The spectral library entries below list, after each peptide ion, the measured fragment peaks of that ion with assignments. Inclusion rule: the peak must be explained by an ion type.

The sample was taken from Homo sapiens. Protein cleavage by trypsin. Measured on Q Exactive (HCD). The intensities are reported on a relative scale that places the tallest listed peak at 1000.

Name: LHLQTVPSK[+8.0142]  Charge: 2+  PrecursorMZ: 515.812
    (339.212 : 1000) [y3]
    (251.151 : 834) [b2]
    (459.271 : 458) [y8++]
    (780.472 : 375) [y7]
    (110.072 : 309) [immonium H]
    (223.156 : 263) [a2]
    (155.128 : 218) [y1]
    (364.234 : 204) [b3]
    (242.160 : 186) [y2]
    (137.117 : 146) [y1-H2O]
    (325.188 : 126) [y6-H2O++]
    (667.384 : 114) [y6]
    (674.396 : 98) [b6-H2O]
    (593.342 : 74) [b5]
    (575.330 : 71) [b5-H2O]
    (692.409 : 64) [b6]
    (650.365 : 59) [y6-NH3]
    (321.202 : 59) [y3-H2O]
    (224.149 : 57) [y2-H2O]
    (343.196 : 50) [internal LQT]
    (539.324 : 47) [y5]
    (492.297 : 39) [b4]
    (185.092 : 39) [internal PS]
Est. probability: 0.99

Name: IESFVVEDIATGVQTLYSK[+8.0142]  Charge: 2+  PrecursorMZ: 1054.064
    (1075.595 : 1000) [y10]
    (243.134 : 934) [b2]
    (1004.557 : 857) [y9]
    (903.497 : 828) [y8]
    (330.166 : 792) [b3]
    (1531.791 : 785) [y14]
    (463.218 : 775) [internal ESFV]
    (747.406 : 737) [y6]
    (364.150 : 673) [internal ESF]
    (405.223 : 663) [y3]
    (312.157 : 613) [b3-H2O]
    (334.176 : 610) [internal SFV]
    (1303.684 : 599) [y12]
    (1432.723 : 597) [y13]
    (576.303 : 593) [b5]
    (136.076 : 587) [immonium Y]
    (242.160 : 566) [y2]
    (120.081 : 536) [immonium F]
    (1188.658 : 491) [y11]
    (235.109 : 487) [internal SF]
    (215.140 : 466) [a2]
    (518.311 : 433) [y4]
    (137.117 : 415) [y1-H2O]
    (619.355 : 415) [y5]
    (155.128 : 341) [y1]
    (346.142 : 330) [internal ESF-H2O]
    (548.309 : 315) [a5]
    (558.290 : 296) [b5-H2O]
    (207.114 : 289) [internal SF-CO]
    (477.234 : 273) [b4]
    (459.227 : 260) [b4-H2O]
    (449.241 : 254) [a4]
    (101.072 : 251) [immonium Q]
    (217.083 : 202) [internal ES]
Est. probability: 0.99